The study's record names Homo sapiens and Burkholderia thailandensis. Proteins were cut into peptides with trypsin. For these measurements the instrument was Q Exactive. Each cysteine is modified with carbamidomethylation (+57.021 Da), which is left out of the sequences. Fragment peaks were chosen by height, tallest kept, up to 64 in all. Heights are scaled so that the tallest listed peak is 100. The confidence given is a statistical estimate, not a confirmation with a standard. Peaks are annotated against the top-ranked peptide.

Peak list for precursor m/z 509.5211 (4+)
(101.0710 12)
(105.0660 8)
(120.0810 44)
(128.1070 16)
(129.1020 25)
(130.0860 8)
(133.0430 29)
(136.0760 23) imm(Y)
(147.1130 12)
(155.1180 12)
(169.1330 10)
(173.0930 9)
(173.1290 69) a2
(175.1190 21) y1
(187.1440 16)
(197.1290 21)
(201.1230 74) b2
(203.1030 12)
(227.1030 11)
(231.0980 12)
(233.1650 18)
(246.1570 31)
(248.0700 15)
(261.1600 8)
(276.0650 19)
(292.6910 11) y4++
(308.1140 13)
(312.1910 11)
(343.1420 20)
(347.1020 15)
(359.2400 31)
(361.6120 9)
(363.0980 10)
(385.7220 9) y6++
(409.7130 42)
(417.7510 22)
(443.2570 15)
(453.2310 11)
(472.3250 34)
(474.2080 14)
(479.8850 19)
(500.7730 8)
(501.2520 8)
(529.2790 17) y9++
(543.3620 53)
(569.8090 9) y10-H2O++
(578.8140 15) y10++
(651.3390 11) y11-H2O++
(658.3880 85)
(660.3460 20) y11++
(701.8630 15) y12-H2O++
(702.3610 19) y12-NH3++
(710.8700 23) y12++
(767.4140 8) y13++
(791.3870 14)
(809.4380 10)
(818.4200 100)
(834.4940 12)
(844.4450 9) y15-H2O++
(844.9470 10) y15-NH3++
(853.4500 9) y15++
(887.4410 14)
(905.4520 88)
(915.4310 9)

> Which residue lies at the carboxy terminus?
Arginine, i.e. R.

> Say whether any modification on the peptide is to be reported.
Nope.

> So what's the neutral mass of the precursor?
Using (m/z − 1.00728) × 4, the mass is 2034.055 Da.

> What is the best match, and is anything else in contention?
VTEATLTYVATDADRRPR
Conf.: near certain
Could also be: nothing close

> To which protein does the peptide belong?
Thioesterase superfamily protein (C7S16_2899, A0AAW9CVC7, Burkholderia thailandensis), residues 104 to 121.

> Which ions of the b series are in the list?
b2.

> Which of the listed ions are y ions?
y1, y4, y6, y9, y10, y11, y12, y13 and y15.

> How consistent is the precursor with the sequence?
m/z (calc) = 509.5196; error = +2.9 ppm.